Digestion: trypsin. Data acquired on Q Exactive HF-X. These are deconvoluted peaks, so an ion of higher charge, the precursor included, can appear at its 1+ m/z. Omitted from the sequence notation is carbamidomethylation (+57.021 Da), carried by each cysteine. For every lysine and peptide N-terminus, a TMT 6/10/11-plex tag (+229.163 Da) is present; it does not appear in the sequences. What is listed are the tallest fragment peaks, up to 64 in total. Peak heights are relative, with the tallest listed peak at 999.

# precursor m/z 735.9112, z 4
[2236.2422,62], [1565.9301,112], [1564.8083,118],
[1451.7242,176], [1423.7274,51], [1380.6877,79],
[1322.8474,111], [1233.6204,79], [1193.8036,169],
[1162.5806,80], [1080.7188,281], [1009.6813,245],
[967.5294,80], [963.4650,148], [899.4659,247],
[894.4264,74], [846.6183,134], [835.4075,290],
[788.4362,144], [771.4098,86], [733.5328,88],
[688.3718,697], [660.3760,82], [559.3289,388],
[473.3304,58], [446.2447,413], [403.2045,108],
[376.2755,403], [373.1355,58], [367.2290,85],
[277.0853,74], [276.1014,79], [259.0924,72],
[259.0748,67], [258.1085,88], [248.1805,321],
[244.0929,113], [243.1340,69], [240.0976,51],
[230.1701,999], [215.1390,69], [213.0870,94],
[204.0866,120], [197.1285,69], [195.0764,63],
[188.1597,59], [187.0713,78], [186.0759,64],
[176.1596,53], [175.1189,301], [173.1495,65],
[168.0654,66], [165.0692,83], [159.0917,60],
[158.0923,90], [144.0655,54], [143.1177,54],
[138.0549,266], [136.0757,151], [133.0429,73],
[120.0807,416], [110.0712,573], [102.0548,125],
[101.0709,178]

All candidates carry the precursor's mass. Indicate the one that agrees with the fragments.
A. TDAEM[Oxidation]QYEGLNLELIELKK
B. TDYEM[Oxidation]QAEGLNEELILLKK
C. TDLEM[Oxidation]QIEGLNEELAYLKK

Answer: C
Matched b and y fragment ions: 4 for A, 4 for B and 13 for C.

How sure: near certain
Peaks accounted for: y(1) (376.2755); y(2) (733.5328); y(3) (846.6183); y(4) (1009.6813); y(5) (1080.7188); y(6) (1193.8036); y(7) (1322.8474); y(9) (1565.9301); b(2) (446.2447); b(3) (559.3289); b(4) (688.3718); b(5) (835.4075); b(6) (963.4650); y(15)-NH3 (2236.2422); b(5)-CH4SO (771.4098); b(6)-CH4SO (899.4659); a(4) (660.3760); internal NEE (373.1355); imm(Q) (101.0709); imm(E) (102.0548); imm(Y) (136.0757); intact tag (230.1701)